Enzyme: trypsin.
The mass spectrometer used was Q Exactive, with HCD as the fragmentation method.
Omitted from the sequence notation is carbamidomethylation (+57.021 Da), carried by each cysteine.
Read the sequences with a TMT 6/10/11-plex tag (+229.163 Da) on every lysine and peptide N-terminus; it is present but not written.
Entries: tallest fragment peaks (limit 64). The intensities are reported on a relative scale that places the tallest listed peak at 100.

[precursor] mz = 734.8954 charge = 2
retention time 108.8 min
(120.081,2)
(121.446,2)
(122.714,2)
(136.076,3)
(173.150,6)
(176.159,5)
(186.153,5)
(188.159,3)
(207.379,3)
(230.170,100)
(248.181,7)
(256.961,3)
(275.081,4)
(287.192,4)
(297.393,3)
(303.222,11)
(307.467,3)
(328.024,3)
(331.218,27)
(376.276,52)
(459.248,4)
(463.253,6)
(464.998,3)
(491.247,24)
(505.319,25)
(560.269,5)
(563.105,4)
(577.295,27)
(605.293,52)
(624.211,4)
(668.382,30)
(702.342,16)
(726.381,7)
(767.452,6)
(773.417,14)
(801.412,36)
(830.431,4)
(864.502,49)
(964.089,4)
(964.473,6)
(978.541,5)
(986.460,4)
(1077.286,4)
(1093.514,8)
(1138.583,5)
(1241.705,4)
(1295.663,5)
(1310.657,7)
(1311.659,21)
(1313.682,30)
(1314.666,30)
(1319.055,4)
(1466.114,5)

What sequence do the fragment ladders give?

The precursor has m/z 734.8954 and charge 2+, which gives a neutral mass of 1467.776 Da.

y series, read from the C-terminus, starting from water plus a proton (19.018):
y1 376.276: +357.258 = K(+229.16)
y2 505.319: +129.043 = E
y3 668.382: +163.063 = Y
y4 767.452: +99.070 = V
y5 864.502: +97.050 = P
y6 978.541: +114.039 = N
y7 1138.583: +160.042 = C(+57.02)
Step from the last y ion to MH+: 330.20 = T with the terminal +229.16

Beginning at a proton (1.007), read the b ions from the N-terminus:
b1 331.218: +330.211 = T with the terminal +229.16
b2 491.247: +160.029 = C(+57.02)
b3 605.293: +114.046 = N
b4 702.342: +97.049 = P
b5 801.412: +99.070 = V
b6 964.473: +163.061 = Y
b7 1093.514: +129.041 = E
From the last b ion to the whole peptide (MH+ - H2O): 357.26 = K(+229.16)

Match = TCNPVYEK, mass (calc.) = 1467.780 Da.

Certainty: very high, 99%
Interpreted peaks: 136.076 Imm-Y; 230.170 whole tag; 275.081 internal-CN; 303.222 a1; 331.218 b1; 376.276 y1; 463.253 a2; 491.247 b2; 505.319 y2; 577.295 a3; 605.293 b3; 668.382 y3; 702.342 b4; 726.381 precursor-NH3++; 767.452 y4; 773.417 a5; 801.412 b5; 864.502 y5; 964.473 b6; 978.541 y6; 1093.514 b7; 1138.583 y7